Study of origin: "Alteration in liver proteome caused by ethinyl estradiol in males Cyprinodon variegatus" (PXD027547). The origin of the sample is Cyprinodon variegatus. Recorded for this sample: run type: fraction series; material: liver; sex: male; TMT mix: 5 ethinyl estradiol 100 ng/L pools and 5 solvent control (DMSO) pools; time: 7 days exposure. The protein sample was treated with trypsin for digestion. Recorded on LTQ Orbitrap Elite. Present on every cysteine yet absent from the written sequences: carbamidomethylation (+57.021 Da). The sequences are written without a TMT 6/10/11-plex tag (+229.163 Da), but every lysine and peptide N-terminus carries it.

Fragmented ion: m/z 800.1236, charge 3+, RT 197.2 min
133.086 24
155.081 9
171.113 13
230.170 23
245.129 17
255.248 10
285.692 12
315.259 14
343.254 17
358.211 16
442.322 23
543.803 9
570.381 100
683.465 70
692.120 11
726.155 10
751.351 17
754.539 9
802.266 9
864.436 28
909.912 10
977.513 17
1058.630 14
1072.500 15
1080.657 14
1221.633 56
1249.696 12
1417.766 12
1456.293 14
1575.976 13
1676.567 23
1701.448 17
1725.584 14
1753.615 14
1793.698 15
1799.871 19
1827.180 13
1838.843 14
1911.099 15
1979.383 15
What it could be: {"IVQLPTAAGPPFLLFSGGMPR": 0.90}
Chemical formula: C110[13C]4H181N26[15N]O27S | Monoisotopic mass: 2397.3445 Da | Error: +1.8 ppm | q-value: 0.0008 | Protein's organism: Cyprinodon variegatus | Observed mass: 2397.349 Da | Residues the ladder does not order: P5-G9, P11-F12, F15-R21
Ions assigned:
- 155.081: int. GP
- 230.170: intact tag
- 245.129: int. PF
- 315.259: a1
- 343.254: b1
- 358.211: int. PFL
- 442.322: b2
- 570.381: b3
- 683.465: b4
- 751.351: y7
- 864.436: y8
- 977.513: y9
- 1080.657: b9
- 1221.633: y11